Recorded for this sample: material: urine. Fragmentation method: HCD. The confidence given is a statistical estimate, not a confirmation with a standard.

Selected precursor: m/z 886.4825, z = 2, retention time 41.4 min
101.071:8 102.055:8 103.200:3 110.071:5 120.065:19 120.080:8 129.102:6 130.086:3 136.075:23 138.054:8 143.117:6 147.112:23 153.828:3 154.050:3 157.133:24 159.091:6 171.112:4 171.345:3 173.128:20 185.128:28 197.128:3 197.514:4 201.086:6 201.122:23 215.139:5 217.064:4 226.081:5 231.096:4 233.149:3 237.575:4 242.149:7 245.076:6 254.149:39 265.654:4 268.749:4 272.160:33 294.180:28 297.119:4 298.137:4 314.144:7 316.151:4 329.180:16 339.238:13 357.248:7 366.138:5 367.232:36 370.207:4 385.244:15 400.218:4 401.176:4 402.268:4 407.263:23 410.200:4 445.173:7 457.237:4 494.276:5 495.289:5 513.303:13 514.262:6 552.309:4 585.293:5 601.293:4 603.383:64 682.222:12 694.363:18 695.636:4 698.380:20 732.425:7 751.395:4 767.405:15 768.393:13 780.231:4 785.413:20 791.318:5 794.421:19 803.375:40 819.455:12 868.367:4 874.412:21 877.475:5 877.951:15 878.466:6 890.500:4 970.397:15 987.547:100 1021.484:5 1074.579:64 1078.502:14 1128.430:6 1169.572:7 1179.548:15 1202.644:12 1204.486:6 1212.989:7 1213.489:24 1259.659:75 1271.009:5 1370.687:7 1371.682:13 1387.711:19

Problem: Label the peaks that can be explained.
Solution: 147.112 (y1 +K), 294.180 (y2 +F), 407.263 (y3 +L), 603.383 (y5 +PV), 732.425 (y6 +E), 819.455 (y7 +S), 890.500 (y8 +A), 987.547 (y9 +P), 494.276 (y9²⁺), 1074.579 (y10 +S), 1202.644 (y11 +Q), 1259.659 (y12 +G), 1387.711 (y13 +Q), 694.363 (y13²⁺), 794.421 (y15²⁺ +SI), 185.128 (b2 +AI), 272.160 (b3 +S), 385.244 (b4 +I), 513.303 (b5 +Q), 698.380 (b7 +GQ), 785.413 (b8 +S), 1169.572 (b12), 129.102 (y1-H2O), 130.086 (y1-NH3), 1370.687 (y13-NH3), 254.149 (b3-H2O), 367.232 (b4-H2O), 495.289 (b5-H2O), 552.309 (b6-H2O), 767.405 (b8-H2O), 768.393 (b8-NH3), 157.133 (a2), 357.248 (a4), 877.475 (parent-H2O²⁺), 173.128 (internal IS-CO), 197.128 (internal PV), 201.122 (internal IS), 242.149 (internal IQ), 314.144 (internal QGQ), 329.180 (internal SIQ), 401.176 (internal QGQS), 101.071 (immonium Q), 102.055 (immonium E), 120.080 (immonium F)

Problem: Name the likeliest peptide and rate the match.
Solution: AISIQGQSPASEPVLFK (confidence 99%)

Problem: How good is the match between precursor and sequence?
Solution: The theoretical m/z is 886.4831, which gives an error of -0.7 ppm.